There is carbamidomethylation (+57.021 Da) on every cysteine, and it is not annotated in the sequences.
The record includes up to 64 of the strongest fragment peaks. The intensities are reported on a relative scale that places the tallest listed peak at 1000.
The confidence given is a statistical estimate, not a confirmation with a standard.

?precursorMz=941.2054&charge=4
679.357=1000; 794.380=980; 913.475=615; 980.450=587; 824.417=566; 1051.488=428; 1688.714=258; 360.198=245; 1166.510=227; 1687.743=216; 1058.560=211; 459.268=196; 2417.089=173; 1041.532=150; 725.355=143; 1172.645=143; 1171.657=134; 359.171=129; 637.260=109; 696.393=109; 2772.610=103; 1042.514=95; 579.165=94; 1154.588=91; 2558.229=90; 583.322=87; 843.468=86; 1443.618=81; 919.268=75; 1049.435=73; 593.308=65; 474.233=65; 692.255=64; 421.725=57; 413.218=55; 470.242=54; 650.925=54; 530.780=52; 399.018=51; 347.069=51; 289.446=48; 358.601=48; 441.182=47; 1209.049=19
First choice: LIGNQAVFSQLIVSNDM(+15.99)DLPFNYDAWDGYVANR (fairly high)
PTMs: oxidation on M17; Elemental formula: C169H249N43O53S; Calculated mass: 3760.7832 Da; Explained intensity: 67%; Bonds covered: 13 of 32; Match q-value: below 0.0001; Protein match: Alkaline phosphatase (SMACR_03596, A0A8S9A3T7); Residues: 412-444
Labelled peaks:
679.357=1000 y6; 794.380=980 y7; 913.475=615 b9-NH3; 980.450=587 y8; 824.417=566 unknown; 1051.488=428 y9; 1688.714=258 unknown; 360.198=245 y3; 1166.510=227 y10; 1687.743=216 y14; 1058.560=211 b10; 459.268=196 y4; 2417.089=173 unknown; 1041.532=150 b10-NH3; 725.355=143 unknown; 1172.645=143 unknown; 1171.657=134 b11; 359.171=129 int(PFN); 637.260=109 int(PFNYD); 696.393=109 b7; 2772.610=103 unknown; 1042.514=95 unknown; 579.165=94 unknown; 1154.588=91 unknown; 2558.229=90 unknown; 583.322=87 unknown; 843.468=86 b8; 1443.618=81 y12; 919.268=75 unknown; 1049.435=73 unknown; 593.308=65 unknown; 474.233=65 unknown; 692.255=64 unknown; 421.725=57 unknown; 413.218=55 unknown; 470.242=54 unknown; 650.925=54 unknown; 530.780=52 unknown; 399.018=51 unknown; 347.069=51 unknown; 289.446=48 unknown; 358.601=48 unknown; 441.182=47 unknown; 1209.049=19 unknown

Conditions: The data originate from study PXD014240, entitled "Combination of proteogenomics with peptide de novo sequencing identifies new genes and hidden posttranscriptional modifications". Source species: Sordaria macrospora. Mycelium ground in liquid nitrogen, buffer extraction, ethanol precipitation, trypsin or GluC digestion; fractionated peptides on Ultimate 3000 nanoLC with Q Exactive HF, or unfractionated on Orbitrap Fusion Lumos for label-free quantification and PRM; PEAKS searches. Conditions of this sample: strain: R19027 (wild type); genotype: wild type; genome: PRJNA391581; material: mycelium; time: 7 days; medium: BMM liquid medium; method: trypsin digestion, pH 8. Proteins were proteolysed with trypsin.